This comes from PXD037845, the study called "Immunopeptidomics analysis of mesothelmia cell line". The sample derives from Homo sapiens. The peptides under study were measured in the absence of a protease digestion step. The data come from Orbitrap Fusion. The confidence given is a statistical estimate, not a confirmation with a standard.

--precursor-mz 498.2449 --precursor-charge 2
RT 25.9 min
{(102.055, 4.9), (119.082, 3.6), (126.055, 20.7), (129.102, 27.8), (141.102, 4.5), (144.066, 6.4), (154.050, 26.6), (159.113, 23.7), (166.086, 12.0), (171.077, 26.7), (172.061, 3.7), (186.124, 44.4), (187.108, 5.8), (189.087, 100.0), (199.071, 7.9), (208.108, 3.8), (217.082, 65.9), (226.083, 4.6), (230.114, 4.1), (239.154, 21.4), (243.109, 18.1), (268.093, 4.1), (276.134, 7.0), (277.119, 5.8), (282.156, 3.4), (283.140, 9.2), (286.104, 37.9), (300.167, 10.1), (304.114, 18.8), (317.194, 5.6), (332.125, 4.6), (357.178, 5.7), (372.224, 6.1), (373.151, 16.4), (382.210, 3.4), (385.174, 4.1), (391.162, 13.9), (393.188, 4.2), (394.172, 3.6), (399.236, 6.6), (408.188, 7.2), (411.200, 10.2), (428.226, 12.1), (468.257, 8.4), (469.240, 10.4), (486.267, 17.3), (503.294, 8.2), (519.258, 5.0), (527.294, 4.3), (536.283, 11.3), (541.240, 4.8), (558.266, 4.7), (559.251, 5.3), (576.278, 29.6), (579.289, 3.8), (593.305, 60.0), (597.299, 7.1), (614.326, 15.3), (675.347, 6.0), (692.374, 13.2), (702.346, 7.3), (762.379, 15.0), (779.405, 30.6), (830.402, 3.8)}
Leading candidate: SESVGKNQF [confident]
Formula: C42H66N12O16
Monoisotopic mass: 994.4720 Da
Precursor error: +3.3 ppm
Bond coverage: 7 of 8
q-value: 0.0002
Observed mass: 994.475 Da
Order not shown by the fragments: S1-E2
Fragment assignments:
166.09	y1
408.19	y3
536.28	y4
593.31	y5
692.37	y6
779.41	y7
217.08	b2
304.11	b3
702.35	b7
830.40	b8
276.13	y2-H2O
277.12	y2-NH3
391.16	y3-NH3
519.26	y4-NH3
576.28	y5-NH3
675.35	y6-NH3
762.38	y7-NH3
199.07	b2-H2O
286.10	b3-H2O
385.17	b4-H2O
189.09	a2
159.11	int(SV-CO)
186.12	int(GK)
187.11	int(SV)
243.11	int(NQ)
300.17	int(GKN)
372.22	int(SVGK)
399.24	int(VGKN)
428.23	int(GKNQ)
102.06	imm. E